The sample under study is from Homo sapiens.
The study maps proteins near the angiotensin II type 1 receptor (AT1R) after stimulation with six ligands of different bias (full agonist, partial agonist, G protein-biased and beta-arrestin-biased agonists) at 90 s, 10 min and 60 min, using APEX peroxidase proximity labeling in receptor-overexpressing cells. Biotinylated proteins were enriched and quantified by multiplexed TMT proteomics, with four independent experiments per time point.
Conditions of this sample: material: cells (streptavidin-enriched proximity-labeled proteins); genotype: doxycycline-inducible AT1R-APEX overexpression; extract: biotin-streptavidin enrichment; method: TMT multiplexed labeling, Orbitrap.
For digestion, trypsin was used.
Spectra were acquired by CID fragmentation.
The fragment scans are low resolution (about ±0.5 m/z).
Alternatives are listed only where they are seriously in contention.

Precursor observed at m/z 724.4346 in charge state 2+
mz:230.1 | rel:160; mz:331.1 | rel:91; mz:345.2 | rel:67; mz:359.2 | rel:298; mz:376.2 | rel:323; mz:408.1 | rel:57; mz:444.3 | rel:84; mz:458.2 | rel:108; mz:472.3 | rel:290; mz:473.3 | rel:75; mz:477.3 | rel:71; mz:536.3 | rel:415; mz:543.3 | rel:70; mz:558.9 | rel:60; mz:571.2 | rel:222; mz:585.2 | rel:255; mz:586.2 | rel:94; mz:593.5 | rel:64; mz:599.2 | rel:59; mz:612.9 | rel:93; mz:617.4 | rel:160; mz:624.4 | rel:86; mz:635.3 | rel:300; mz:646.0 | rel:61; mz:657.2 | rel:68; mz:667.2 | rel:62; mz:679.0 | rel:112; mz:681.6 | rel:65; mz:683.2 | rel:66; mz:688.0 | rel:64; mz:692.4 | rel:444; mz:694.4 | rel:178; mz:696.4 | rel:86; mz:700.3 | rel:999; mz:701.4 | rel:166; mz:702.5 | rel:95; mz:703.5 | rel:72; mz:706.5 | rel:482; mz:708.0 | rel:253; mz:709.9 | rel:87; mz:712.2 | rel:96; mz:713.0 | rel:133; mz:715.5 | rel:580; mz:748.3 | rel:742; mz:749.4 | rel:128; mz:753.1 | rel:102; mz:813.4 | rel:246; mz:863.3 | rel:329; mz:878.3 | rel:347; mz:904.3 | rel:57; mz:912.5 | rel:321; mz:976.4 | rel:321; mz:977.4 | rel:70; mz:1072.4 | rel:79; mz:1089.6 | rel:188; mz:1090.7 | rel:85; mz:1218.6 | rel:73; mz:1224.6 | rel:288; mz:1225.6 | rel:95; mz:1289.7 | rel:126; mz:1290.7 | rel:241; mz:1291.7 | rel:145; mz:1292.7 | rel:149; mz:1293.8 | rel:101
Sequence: [+229.1629]-EILDLVC[+57.0215]K[+229.1629] - secure, 99%
Mods: a TMT 6/10/11-plex tag on the N-terminus, carbamidomethylation on C7 and a TMT 6/10/11-plex tag on K8; Calculated mass: 1446.8522 Da; From protein: Terminal uridylyltransferase 4 (TUT4, Q5TAX3); Residues: 949-956; Protein's organism: Homo sapiens
Peak labels:
y1 +K[+229.1629]: 376.2
y2 +C[+57.0215]: 536.3
y3 +V: 635.3
y4 +L: 748.3
y5 +D: 863.3
y6 +L: 976.4
y7 +I: 1089.6
b1 +[+229.1629]-E: 359.2
b2 +I: 472.3
b3 +L: 585.2
b4 +D: 700.3
b5 +L: 813.4
b6 +V: 912.5
y3-H2O: 617.4
a1: 331.1
a2: 444.3
precursor-H2O 2+: 715.5
b2 iso1: 473.3
b3 iso1: 586.2
b4 iso1: 701.4
y4 iso1: 749.4
y6 iso1: 977.4
y7 iso1: 1090.7